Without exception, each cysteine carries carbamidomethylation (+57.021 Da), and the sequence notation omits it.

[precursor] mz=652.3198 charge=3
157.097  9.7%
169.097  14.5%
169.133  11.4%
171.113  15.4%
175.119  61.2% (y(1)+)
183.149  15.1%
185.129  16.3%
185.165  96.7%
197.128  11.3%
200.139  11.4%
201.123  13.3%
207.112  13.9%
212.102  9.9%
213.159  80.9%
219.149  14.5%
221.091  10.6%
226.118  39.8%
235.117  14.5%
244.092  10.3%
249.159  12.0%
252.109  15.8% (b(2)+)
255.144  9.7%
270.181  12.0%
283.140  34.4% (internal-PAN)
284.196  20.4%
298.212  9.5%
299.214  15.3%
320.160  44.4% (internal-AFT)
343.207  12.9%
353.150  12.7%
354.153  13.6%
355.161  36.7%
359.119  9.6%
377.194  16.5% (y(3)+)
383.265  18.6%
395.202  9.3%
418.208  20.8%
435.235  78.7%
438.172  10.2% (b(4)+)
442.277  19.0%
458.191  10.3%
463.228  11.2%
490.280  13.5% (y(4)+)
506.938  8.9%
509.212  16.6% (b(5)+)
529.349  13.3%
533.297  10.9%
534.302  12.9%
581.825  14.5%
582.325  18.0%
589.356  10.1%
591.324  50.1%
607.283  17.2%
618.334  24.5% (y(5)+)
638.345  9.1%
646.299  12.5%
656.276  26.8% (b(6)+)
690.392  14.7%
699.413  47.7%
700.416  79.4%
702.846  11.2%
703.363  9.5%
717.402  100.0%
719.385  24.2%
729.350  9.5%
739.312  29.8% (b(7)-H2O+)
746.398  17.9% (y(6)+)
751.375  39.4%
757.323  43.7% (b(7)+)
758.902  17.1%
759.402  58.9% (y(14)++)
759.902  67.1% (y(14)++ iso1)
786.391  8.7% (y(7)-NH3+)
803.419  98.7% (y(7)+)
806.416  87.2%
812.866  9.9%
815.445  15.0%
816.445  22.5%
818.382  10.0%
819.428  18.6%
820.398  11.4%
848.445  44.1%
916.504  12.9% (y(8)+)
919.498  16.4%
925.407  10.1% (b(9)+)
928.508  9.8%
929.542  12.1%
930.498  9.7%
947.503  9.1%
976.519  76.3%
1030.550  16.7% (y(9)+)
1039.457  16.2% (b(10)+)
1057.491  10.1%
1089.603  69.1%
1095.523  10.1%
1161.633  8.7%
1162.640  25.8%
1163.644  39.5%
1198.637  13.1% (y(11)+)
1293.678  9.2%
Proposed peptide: HNGEAFTPANIGQQLAMR
Probability: 99%
Other contenders: none found
Modifications: none
Precursor error: -5.3 ppm
Intensity explained: 27%
Backbone bonds with an ion: 13 of 17
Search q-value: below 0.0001
Species: Ruegeria pomeroyi
Observed mass: 1953.938 Da
Further peaks fit a co-eluting peptide: LVLGLSQGVPYR, charge 2, m/z 651.38; its peaks: 213.16 b(2)+; 383.27 b(4)+; 435.24 y(3)+; 534.30 y(4)+; 591.32 y(5)+; 719.39 y(6)+; 806.42 y(7)+; 919.50 y(8)+; 976.52 y(9)+; 1089.60 y(10)+

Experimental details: Species listed for the study: Alteromonas macleodii and Ruegeria pomeroyi DSS-3. The proteins had been digested by trypsin. Spectra from Orbitrap Fusion.